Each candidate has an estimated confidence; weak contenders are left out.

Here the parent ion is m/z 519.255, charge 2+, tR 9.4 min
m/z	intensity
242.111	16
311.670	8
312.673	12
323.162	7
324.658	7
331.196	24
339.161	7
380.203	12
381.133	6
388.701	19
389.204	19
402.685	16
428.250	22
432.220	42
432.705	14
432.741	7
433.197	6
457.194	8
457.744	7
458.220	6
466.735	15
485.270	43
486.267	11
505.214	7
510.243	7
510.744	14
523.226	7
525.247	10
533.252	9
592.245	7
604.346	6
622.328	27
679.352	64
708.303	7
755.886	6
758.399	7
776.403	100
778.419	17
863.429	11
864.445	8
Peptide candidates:
1. SSSPGHGPPSK (99%)
Chemical formula: C43H68N14O16; Calculated monoisotopic mass: 1036.4938 Da; Explained intensity: 71%; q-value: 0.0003; Species: Homo sapiens; Observed mass: 1036.495 Da
Interpreted peaks:
  242.11 int(SPG)
  311.67 y(6)^2+
  331.20 y(3)
  388.70 y(8)^2+
  389.20 y(8)^2+ 13C
  402.69 b(9)^2+
  428.25 y(4)
  432.22 y(9)^2+
  466.74 y(10)-H2O^2+
  485.27 y(5)
  510.24 precursor-H2O^2+
  510.74 precursor-NH3^2+
  592.25 b(7)-H2O
  622.33 y(6)
  679.35 y(7)
  758.40 y(8)-H2O
  776.40 y(8)
  863.43 y(9)

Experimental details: Sample origin: Homo sapiens. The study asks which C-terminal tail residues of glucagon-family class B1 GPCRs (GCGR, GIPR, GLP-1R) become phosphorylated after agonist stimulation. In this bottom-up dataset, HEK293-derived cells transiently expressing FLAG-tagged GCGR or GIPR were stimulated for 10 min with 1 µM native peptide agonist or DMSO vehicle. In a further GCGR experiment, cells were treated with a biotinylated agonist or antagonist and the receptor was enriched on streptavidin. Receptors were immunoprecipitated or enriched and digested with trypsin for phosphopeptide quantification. Sample conditions: strain: FreeStyle 293-F; material: cells; treatment: vehicle (DMSO); time: 10 min. Enzyme: trypsin.